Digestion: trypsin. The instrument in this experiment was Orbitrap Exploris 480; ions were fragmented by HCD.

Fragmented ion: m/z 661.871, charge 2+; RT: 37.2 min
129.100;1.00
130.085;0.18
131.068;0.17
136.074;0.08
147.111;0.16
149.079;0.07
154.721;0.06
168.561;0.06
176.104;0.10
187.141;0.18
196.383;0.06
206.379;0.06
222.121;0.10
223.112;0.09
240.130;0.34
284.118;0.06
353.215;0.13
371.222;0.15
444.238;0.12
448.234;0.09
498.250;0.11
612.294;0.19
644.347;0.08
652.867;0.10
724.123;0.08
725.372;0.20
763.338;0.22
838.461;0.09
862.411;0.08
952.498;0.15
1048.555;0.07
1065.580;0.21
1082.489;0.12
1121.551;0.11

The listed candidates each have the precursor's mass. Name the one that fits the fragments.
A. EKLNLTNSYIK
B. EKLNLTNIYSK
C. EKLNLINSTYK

Answer: C
b and y ion matches: 6 for A, 6 for B and 8 for C.

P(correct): 0.99
Assignments: 129.10 y1-H2O | 130.09 y1-NH3 | 136.07 imm(Y) | 147.11 y1 | 240.13 b2-H2O | 353.22 b3-H2O | 371.22 b3 | 498.25 y4 | 612.29 y5 | 725.37 y6 | 838.46 y7 | 952.50 y8 | 1048.56 y9-NH3 | 1065.58 y9